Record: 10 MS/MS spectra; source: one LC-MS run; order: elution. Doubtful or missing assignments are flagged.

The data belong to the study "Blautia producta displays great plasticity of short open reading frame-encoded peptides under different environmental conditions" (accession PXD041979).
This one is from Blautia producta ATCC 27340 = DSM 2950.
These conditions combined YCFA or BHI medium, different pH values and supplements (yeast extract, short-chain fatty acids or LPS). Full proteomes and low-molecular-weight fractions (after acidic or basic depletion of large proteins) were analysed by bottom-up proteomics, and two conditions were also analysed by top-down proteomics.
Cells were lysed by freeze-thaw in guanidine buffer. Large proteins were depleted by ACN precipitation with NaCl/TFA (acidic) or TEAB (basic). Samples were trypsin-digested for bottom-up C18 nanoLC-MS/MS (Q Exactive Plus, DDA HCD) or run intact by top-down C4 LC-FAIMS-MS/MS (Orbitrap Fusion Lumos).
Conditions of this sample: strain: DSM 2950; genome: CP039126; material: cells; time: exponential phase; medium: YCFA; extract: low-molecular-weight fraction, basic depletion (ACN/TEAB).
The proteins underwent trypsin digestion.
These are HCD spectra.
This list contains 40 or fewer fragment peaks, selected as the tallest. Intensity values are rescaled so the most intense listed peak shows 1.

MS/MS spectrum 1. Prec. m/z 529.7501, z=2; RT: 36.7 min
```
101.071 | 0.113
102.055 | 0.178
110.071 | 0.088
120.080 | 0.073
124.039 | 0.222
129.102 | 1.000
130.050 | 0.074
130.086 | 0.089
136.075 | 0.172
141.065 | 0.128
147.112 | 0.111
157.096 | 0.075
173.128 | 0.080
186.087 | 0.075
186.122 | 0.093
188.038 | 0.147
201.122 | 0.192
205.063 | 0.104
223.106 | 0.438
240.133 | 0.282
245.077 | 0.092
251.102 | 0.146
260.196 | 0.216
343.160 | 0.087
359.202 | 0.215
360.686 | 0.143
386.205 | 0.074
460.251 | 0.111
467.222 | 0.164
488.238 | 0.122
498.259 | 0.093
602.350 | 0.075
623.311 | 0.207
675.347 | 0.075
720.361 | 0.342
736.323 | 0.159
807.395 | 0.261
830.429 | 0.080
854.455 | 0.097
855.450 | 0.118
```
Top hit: SYSPYTPSR at M+1
Estimated confidence: high, 99%
Bond coverage: 5 of 8; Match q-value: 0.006; From protein: Large ribosomal subunit protein uL2 (rplB, A0ABX6JFF9); Taxon: Blautia producta
Ion assignments: {"136.08": "imm. Y", "223.11": "a2", "251.10": "b2", "359.20": "y3", "360.69": "y6++", "460.25": "y4", "623.31": "y5", "720.36": "y6", "807.40": "y7"}

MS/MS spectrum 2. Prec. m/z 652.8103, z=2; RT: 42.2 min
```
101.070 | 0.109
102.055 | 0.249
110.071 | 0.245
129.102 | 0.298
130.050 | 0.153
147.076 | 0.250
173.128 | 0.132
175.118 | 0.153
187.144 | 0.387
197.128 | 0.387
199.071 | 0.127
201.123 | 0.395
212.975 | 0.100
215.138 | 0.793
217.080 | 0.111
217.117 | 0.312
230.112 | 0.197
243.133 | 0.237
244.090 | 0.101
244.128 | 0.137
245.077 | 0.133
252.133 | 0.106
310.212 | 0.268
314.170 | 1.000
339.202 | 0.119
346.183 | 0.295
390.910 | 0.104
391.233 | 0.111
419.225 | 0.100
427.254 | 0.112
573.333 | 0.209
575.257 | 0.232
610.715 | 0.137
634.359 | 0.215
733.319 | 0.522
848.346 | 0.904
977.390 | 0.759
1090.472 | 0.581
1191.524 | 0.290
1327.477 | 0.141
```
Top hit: LTLEDGTNDGNR
Estimated confidence: high, 99%
Bond coverage: 8 of 11; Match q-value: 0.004; From protein: WxL domain-containing protein (GXM18_15590, A0ABX6JDN2); Taxon: Blautia producta
Ion assignments: {"102.06": "imm. E", "175.12": "y1", "187.14": "a2", "197.13": "b2-H2O", "215.14": "b2", "217.08": "ED-CO internal", "243.13": "LE internal", "245.08": "ED internal", "310.21": "b3-H2O", "346.18": "y3", "575.26": "y5", "733.32": "y7", "848.35": "y8", "977.39": "y9", "1090.47": "y10", "1191.52": "y11"}

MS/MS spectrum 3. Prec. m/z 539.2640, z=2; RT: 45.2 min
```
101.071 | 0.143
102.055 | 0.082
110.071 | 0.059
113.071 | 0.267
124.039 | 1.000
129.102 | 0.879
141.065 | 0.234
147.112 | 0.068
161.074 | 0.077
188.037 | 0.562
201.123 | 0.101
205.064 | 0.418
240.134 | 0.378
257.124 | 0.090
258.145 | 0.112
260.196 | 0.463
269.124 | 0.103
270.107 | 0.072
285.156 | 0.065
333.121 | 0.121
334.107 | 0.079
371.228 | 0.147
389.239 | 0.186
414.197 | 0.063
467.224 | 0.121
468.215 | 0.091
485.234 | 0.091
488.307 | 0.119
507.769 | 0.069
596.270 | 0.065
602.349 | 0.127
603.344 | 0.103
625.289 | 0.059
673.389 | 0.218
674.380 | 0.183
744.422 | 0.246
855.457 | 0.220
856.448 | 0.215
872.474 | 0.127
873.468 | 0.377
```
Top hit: GM(+15.99)Q(+0.98)AANVEKL
Estimated confidence: high, 98%
Bond coverage: 7 of 9; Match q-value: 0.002; From protein: Cold-shock protein (GXM18_07700, A0ABX6J5K1); Taxon: Blautia producta
Ion assignments: {"102.06": "imm. E", "141.07": "b2-CH4SO", "205.06": "b2", "257.12": "AAN internal", "260.20": "y2", "270.11": "b3-CH4SO", "285.16": "ANV internal", "334.11": "b3", "371.23": "y3-H2O", "389.24": "y3", "414.20": "ANVE internal", "488.31": "y4", "602.35": "y5", "625.29": "b7-CH4SO", "673.39": "y6", "744.42": "y7", "855.46": "y8-H2O", "856.45": "y8-NH3", "873.47": "y8"}

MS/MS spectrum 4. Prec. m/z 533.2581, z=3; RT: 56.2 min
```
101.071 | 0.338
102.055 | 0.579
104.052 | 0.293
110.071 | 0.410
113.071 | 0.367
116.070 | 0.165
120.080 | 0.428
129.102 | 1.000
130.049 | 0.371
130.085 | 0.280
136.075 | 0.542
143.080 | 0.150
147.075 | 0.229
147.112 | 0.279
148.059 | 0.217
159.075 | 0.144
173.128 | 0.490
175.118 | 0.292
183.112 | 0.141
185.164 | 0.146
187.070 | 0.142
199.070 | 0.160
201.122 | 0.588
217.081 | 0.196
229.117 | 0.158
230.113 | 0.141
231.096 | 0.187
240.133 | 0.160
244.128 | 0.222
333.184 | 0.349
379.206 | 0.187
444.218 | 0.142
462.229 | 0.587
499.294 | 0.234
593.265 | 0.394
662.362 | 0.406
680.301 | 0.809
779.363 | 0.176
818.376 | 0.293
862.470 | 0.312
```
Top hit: LQHFYEVSMESAR at M+1
Estimated confidence: high, 99%
Bond coverage: 7 of 12; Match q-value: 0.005; From protein: Archaeal/vacuolar-type H+-ATPase subunit E (GXM18_13070, A0ABX6JC41); Taxon: Blautia producta
Ion assignments: {"101.07": "imm. Q", "102.06": "imm. E", "104.05": "imm. M", "110.07": "imm. H", "120.08": "imm. F", "136.08": "imm. Y", "175.12": "y1", "333.18": "y3", "379.21": "b3", "444.22": "y4-H2O", "462.23": "y4", "593.27": "y5", "680.30": "y6", "779.36": "y7", "818.38": "b6"}

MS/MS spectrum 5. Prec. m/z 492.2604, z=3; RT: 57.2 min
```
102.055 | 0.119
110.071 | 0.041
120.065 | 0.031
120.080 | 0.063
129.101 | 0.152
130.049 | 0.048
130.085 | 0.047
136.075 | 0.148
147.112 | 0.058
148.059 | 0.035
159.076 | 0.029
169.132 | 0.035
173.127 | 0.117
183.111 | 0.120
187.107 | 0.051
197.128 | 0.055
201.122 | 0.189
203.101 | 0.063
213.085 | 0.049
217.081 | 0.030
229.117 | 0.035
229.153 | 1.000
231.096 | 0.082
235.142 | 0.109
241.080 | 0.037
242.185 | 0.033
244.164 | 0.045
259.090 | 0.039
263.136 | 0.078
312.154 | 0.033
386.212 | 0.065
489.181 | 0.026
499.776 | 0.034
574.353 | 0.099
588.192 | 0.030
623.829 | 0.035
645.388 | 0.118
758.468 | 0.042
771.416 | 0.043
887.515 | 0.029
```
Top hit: EVTEEEIAGELKK
Estimated confidence: high, 99%
Bond coverage: 6 of 12; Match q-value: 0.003; From protein: Trigger factor (tig, A0ABX6J5N0); Taxon: Blautia producta
Ion assignments: {"102.06": "a1", "129.10": "y1-H2O", "130.09": "y1-NH3", "147.11": "y1", "201.12": "a2", "229.12": "b2", "312.15": "b3-H2O", "489.18": "TEEE internal", "499.78": "y9-H2O++", "574.35": "y5", "623.83": "y11++", "645.39": "y6", "758.47": "y7", "887.52": "y8"}

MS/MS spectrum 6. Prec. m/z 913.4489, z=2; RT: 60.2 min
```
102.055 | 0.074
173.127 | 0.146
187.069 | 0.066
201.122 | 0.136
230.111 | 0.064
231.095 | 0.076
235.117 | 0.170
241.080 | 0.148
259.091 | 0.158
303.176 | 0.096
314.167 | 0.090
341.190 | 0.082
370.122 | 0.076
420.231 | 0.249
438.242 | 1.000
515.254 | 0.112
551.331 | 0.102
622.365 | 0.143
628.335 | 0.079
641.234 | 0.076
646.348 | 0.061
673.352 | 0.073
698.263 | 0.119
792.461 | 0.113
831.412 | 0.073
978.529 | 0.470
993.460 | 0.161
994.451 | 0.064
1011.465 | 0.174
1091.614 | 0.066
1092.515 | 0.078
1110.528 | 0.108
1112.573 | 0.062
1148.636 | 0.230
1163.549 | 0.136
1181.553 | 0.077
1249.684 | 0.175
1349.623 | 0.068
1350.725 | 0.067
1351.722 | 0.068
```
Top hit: EEESTTGIGEGIAIPHGK at M+1
Estimated confidence: high, 99%
Bond coverage: 11 of 17; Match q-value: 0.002; From protein: PTS transporter subunit EIIA (GXM18_13175, A0ABX6JC24); Taxon: Blautia producta
Ion assignments: {"102.06": "a1", "187.07": "GE internal", "231.10": "a2", "235.12": "PH internal", "241.08": "b2-H2O", "259.09": "b2", "341.19": "y3", "370.12": "b3-H2O", "420.23": "y4-H2O", "438.24": "y4", "551.33": "y5", "622.37": "y6", "792.46": "y8", "978.53": "y10", "1091.61": "y11", "1148.64": "y12", "1249.68": "y13", "1350.73": "y14", "1351.72": "y14 isotope"}

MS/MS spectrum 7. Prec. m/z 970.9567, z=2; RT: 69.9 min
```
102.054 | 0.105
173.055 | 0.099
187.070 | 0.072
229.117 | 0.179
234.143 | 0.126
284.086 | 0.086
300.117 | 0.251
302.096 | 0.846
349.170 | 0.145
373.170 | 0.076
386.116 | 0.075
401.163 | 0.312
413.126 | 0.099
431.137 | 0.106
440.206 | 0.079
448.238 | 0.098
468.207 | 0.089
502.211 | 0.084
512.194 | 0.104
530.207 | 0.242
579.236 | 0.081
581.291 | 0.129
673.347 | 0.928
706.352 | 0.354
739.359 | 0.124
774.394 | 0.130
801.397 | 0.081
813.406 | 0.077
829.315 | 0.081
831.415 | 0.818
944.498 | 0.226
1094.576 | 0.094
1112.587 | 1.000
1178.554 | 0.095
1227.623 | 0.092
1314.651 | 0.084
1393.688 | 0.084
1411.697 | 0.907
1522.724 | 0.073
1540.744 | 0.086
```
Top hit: DGEVEPSDPAIGTPQVDSK
Estimated confidence: high, 99%
Bond coverage: 14 of 18; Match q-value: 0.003; From protein: WxL domain-containing protein (GXM18_15590, A0ABX6JDN2); Taxon: Blautia producta
Ion assignments: {"102.05": "imm. E", "173.06": "b2", "187.07": "GE internal", "229.12": "EV internal", "234.14": "y2", "284.09": "b3-H2O", "300.12": "PSD internal", "302.10": "b3", "349.17": "y3", "373.17": "a4", "401.16": "b4", "448.24": "y4", "468.21": "PSDPA internal", "502.21": "a5", "512.19": "b5-H2O", "530.21": "b5", "581.29": "PSDPAI internal", "673.35": "y6", "706.35": "y14++", "774.39": "y7", "813.41": "y8-H2O", "829.32": "b8", "831.42": "y8", "944.50": "y9", "1094.58": "y11-H2O", "1112.59": "y11", "1227.62": "y12", "1314.65": "y13", "1393.69": "y14-H2O", "1411.70": "y14", "1522.72": "y15-H2O", "1540.74": "y15"}

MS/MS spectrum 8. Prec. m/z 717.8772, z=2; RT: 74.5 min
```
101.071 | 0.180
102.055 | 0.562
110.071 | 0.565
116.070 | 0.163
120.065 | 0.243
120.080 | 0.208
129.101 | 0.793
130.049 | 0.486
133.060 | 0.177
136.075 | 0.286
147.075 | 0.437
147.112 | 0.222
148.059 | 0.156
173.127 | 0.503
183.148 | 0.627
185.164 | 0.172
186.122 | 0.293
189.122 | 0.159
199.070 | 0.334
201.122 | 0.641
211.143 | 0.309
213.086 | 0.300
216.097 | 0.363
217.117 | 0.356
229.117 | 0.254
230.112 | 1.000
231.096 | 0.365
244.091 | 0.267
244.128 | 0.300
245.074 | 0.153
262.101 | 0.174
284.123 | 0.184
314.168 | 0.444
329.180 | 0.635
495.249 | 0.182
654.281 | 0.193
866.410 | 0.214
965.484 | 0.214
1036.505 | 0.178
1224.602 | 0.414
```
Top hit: PLSTAVEEIYQGK
Estimated confidence: fairly high, 90%
Bond coverage: 6 of 12; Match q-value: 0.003; From protein: DNA-directed RNA polymerase subunit omega (rpoZ, A0ABX6J3U9); Taxon: Blautia producta
Ion assignments: {"101.07": "imm. Q", "102.06": "imm. E", "129.10": "y1-H2O", "136.08": "imm. Y", "147.11": "y1", "183.15": "a2", "186.12": "y2-H2O", "211.14": "b2", "495.25": "y4", "866.41": "y7", "965.48": "y8", "1036.51": "y9", "1224.60": "y11"}

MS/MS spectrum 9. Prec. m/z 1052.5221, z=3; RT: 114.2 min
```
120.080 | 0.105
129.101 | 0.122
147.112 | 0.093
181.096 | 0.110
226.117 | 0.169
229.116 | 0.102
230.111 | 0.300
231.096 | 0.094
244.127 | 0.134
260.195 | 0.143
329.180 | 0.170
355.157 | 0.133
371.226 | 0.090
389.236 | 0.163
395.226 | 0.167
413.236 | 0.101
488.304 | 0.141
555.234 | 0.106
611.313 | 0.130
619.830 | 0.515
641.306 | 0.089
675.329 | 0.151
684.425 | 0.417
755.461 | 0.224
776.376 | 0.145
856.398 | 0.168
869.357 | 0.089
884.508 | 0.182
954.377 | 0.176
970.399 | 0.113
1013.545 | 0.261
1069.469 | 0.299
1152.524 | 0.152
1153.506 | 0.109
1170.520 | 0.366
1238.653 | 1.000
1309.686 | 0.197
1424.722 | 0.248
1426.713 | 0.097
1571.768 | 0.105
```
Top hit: SDEFKDFTVTPTLTFDAPQEEAPVVEIK at M+2
Estimated confidence: high, 99%
Bond coverage: 16 of 27; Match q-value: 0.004; From protein: Toxic anion resistance protein (GXM18_20860, A0ABX6JC48); Taxon: Blautia producta
Ion assignments: {"120.08": "imm. F", "129.10": "y1-H2O", "147.11": "y1", "226.12": "PQ internal", "229.12": "VE internal", "244.13": "KD internal", "260.20": "y2", "355.16": "PQE internal", "371.23": "y3-H2O", "389.24": "y3", "413.24": "TPTL internal", "488.30": "y4", "555.23": "PQEEA internal", "611.31": "y11-NH3++", "619.83": "y11++", "675.33": "PTLTFD internal", "684.43": "y6", "755.46": "y7", "856.40": "b15-H2O++", "869.36": "b7", "884.51": "y8", "970.40": "b8", "1013.55": "y9", "1069.47": "b9", "1152.52": "b10-H2O", "1153.51": "b10-NH3", "1170.52": "b10", "1238.65": "y11", "1309.69": "y12", "1424.72": "y13", "1571.77": "y14"}

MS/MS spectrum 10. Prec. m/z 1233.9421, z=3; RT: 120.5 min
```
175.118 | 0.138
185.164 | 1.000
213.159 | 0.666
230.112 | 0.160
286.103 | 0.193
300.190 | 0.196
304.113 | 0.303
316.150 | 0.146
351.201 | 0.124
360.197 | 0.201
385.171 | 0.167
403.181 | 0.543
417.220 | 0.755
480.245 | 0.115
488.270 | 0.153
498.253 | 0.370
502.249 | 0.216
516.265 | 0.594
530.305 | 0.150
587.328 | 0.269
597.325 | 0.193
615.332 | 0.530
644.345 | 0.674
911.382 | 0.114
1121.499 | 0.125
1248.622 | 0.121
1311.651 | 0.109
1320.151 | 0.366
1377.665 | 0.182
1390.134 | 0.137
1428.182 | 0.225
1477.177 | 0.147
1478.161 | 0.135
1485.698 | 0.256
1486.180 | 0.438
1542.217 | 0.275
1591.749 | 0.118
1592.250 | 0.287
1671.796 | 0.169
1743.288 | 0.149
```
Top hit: IVSSEVIDTN[+0.9840]GSGHGALAGFLNQCGAQVLICGGIGGGAR
Estimated confidence: low, 60%
Alternatives: IVSSEVIDTNGSGHGALAGFLN[+0.9840]QCGAQVLICGGIGGGAR (very low, 20%); IVSSEVIDTNGSGHGALAGFLNQCGAQ[+0.9840]VLICGGIGGGAR (very low, 5%)
From protein: DUF134 domain-containing protein (GXM18_27220, A0ABX6JJ92); Taxon: Blautia producta
Ion assignments (first sequence): {"175.12": "y1", "185.16": "a2", "213.16": "b2", "286.10": "SSE-H2O internal", "300.19": "b3", "304.11": "SSE internal", "316.15": "SEV internal", "360.20": "y4", "403.18": "VSSE internal", "417.22": "y5", "488.27": "a5", "498.25": "b5-H2O", "516.27": "b5", "530.31": "y6", "587.33": "y7", "597.33": "b6-H2O", "615.33": "b6", "644.35": "y8"}